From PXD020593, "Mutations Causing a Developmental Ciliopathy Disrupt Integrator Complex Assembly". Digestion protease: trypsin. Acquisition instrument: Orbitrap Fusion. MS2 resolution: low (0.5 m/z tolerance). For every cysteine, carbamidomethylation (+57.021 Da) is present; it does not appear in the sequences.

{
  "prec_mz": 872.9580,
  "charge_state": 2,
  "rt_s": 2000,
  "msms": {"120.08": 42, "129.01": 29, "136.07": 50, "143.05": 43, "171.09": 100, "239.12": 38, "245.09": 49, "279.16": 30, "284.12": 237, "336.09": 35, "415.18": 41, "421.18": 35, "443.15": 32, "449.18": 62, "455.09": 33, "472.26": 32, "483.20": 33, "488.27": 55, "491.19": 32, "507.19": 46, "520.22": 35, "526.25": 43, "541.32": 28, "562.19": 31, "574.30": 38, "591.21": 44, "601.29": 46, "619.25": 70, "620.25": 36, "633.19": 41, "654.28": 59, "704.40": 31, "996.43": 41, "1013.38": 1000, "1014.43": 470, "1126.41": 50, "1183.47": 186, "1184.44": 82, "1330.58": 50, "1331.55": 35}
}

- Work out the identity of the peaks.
  120.08: immonium F, 136.07: immonium Y, 143.05: a2, 171.09: b2, 245.09: y2-NH3, 284.12: b3, 415.18: b4, 491.19: y4, 507.19: y8++, 562.19: b5, 591.21: a6, 601.29: b6-H2O, 619.25: b6, 620.25: b6 isotope, 654.28: y5, 704.40: a7, 996.43: y8-NH3, 1013.38: y8, 1014.43: y8 isotope, 1126.41: y9, 1183.47: y10, 1184.44: y10 isotope, 1330.58: y11, 1331.55: y11 isotope

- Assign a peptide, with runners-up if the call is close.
  AVLMFGIPYVYTQSR (99%)

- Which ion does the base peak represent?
  m/z 1013.38 is labelled y8, which refers to the last 8 residues (PYVYTQSR), charge 1+.

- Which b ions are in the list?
  b2, b3, b4, b5 and b6.